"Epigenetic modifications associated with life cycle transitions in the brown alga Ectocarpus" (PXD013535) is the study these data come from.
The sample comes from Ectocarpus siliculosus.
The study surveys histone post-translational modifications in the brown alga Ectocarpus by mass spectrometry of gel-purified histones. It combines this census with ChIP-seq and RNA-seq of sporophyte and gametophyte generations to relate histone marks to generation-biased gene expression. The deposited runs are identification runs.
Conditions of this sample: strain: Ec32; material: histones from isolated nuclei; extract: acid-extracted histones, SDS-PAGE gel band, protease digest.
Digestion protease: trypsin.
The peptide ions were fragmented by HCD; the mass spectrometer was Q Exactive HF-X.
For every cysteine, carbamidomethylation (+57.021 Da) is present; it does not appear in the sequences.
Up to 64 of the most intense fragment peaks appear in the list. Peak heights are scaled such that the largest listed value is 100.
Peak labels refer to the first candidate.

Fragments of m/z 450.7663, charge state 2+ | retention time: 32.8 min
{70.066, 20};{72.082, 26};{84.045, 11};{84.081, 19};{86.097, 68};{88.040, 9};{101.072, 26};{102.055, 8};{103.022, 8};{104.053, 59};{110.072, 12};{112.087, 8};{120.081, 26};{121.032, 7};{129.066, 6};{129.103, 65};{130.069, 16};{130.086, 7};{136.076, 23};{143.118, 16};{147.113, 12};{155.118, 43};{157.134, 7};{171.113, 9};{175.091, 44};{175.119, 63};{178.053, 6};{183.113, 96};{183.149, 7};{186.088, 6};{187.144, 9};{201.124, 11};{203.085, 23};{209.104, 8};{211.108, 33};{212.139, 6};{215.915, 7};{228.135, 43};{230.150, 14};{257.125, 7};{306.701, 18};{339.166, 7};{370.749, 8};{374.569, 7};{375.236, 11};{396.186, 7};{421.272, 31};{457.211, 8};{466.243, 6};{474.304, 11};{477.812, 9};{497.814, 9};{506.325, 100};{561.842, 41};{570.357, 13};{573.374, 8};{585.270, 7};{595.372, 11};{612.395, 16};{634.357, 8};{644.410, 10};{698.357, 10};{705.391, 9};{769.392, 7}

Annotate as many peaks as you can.
175.119 = y1, 375.236 = y3, 474.304 = y4, 573.374 = y5, 644.410 = y6, 129.066 = b2, 257.125 = b3, 101.072 = a2, 72.082 = imm V, 84.045 = imm Q-NH3, 86.097 = imm L/I, 112.087 = imm R-NH3

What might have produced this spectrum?
AGQAVVSIR
Estimated confidence: 99%

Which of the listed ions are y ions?
y1, y3, y4, y5 and y6.